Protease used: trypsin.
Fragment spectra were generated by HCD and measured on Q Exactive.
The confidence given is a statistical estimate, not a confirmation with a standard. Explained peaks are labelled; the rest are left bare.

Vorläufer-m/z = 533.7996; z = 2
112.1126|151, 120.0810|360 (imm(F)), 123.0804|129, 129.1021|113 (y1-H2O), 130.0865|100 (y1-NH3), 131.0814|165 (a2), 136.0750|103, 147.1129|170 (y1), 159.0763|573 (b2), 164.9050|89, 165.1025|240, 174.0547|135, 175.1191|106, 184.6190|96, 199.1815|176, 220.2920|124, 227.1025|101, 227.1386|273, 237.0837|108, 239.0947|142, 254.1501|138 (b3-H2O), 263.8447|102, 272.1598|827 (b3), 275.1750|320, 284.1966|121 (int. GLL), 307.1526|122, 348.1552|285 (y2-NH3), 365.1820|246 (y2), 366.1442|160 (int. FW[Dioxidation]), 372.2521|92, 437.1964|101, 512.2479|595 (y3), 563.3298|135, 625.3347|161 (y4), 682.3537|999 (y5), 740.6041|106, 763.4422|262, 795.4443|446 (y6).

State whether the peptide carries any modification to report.
Yes. Reportable: dioxidation on W8.

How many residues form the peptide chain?
A total of 9 residues.

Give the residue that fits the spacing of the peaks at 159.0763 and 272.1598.
They sit 113.0835 apart, and that matches leucine or isoleucine (L/I) (residue mass 113.0841).

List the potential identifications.
TGLLGIFW[Dioxidation]K (highly likely)

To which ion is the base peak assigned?
Peak at m/z 682.3537, assigned y5: the last 5 residues (GIFWK), charge 1+.

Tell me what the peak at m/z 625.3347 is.
mz=625.3347; ion=y4; description=the last 4 residues (IFWK), charge 1+